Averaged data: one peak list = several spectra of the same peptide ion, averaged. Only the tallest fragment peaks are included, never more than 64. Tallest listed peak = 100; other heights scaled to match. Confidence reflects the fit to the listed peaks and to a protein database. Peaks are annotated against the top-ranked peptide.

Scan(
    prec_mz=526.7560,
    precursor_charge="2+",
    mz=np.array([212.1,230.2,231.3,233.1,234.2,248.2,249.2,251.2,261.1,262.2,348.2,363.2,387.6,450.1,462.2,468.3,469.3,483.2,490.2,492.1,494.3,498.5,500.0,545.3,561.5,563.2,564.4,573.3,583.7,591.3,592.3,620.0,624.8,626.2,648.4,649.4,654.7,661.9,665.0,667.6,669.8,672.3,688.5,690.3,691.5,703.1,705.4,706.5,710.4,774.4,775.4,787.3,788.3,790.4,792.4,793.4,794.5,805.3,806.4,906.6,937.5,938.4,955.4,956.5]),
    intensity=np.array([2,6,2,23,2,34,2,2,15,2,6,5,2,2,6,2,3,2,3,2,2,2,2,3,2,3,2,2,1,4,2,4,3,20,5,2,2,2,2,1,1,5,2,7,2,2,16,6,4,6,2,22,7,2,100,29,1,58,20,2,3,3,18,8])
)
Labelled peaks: y2 at 248.2, y3 at 363.2, y4 at 462.2, y5 at 648.4, y6 at 705.4, y7 at 792.4, y8 at 955.4, b2 at 261.1, b3 at 348.2, b5 at 591.3, b6 at 690.3, b7 at 805.3, y2-H2O at 230.2, y7-H2O at 774.4, y8-H2O at 937.5, b5-H2O at 573.3, b6-H2O at 672.3, b7-H2O at 787.3, a2 at 233.1, b5 isotope at 592.3, y5 isotope at 649.4, y6 isotope at 706.5, b7-H2O isotope at 788.3, y7 isotope at 793.4, b7 isotope at 806.4, y8 isotope at 956.5
Best hit: PYSGWVDTK
Match probability: 0.99
Next best: none in contention
Calculated monoisotopic mass: 1051.4975 Da
Share of listed intensity explained: 81%
Residues whose order the peaks leave open: T8-K9

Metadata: The sample originates from Schizosaccharomyces pombe. The technique used to fragment the peptides was CID. Fragment tolerance: 0.5 m/z.